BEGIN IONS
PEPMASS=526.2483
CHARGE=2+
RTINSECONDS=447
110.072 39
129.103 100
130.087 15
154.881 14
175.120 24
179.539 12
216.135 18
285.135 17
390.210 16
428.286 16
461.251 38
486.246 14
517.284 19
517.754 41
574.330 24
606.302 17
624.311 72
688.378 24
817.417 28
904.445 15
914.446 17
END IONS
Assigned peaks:
* 175.120 = y1
* 390.210 = y3
* 461.251 = y4
* 574.330 = y5
* 688.378 = y6
* 817.417 = y7
* 904.445 = y8
Matches:
1) M[Oxidation]SENLASQR [0.99]
PTMs: oxidation on M1
Chemical formula: C40H70N14O17S
Error: +5.4 ppm
Cleavages seen: 7 of 8
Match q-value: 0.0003
Protein match: Elongation factor G (C3Y92_19550, A0A4P6HPS9)
Stretches of unproven order: S7-Q8

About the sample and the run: Mid-exponential cells pelleted, sonicated, reduced (DTT), urea-denatured, acrylamide-alkylated, protein aggregation capture on magnetic beads, on-bead trypsin digestion, C8 cleanup; label-free nLC-MS/MS on Orbitrap Exploris 480. Recorded for this sample: material: cells; genotype: wild type; treatment: electron donor: ethanol; dose: 20 mM; medium: sulfate basal medium with cobalt and vitamin B12; time: mid-exponential phase. Protease used: trypsin. How were the spectra acquired? On Orbitrap Exploris 480, using HCD.